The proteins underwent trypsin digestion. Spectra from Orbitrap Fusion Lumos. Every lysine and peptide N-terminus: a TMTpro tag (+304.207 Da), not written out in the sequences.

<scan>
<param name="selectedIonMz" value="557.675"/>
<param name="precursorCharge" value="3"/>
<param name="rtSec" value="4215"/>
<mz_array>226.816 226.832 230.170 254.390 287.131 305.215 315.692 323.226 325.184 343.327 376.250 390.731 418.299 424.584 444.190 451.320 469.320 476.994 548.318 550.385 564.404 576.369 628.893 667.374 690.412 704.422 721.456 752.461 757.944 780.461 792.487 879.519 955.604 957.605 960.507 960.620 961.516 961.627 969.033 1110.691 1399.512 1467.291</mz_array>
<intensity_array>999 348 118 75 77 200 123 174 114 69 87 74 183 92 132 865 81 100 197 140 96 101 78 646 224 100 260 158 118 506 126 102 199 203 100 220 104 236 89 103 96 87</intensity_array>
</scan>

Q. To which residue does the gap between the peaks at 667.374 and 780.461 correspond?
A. The gap equals 113.087 and corresponds to leucine or isoleucine (L/I), which has a residue mass of 113.084.

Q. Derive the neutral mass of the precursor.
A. M = (m/z − 1.00728) × 3 = 1670.003 Da.

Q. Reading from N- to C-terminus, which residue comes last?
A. Lysine, written K.

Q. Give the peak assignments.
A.
305.215,intact tag
376.250,b1
451.320,y1
550.385,y2
667.374,b4
704.422,y4-NH3
721.456,y4
752.461,a5
780.461,b5
792.487,y5
879.519,b6

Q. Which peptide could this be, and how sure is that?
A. AFSGIVAGNVK
How sure: 0.99

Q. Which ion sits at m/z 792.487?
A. The annotation at m/z 792.487 is y5, which stands for the last 5 residues (AGNVK), charge 1+.

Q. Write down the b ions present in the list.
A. b1, b4, b5 and b6.

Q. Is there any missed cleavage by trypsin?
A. Missed sites: 0.